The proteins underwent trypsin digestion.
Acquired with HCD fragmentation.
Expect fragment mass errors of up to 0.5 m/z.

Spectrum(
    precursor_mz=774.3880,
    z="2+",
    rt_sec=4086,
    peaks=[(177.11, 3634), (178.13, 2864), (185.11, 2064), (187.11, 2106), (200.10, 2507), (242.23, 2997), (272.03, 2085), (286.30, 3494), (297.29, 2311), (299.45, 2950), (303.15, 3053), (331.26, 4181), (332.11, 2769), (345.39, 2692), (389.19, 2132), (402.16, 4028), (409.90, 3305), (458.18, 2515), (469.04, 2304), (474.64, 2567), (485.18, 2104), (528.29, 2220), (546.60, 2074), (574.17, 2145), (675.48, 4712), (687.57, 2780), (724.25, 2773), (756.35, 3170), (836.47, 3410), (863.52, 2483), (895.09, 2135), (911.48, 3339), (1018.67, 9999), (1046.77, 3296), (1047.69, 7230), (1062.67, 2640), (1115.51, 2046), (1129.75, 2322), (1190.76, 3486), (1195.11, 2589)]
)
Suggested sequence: DSGAAQPFGSVVVDAK [uncertain]
Explained peaks:
185.11 b2-H2O
200.10 y2-H2O
242.23 b3-H2O
303.15 a4
331.26 b4
402.16 b5
574.17 y11++
756.35 b8-H2O
1018.67 y10
1129.75 y11-NH3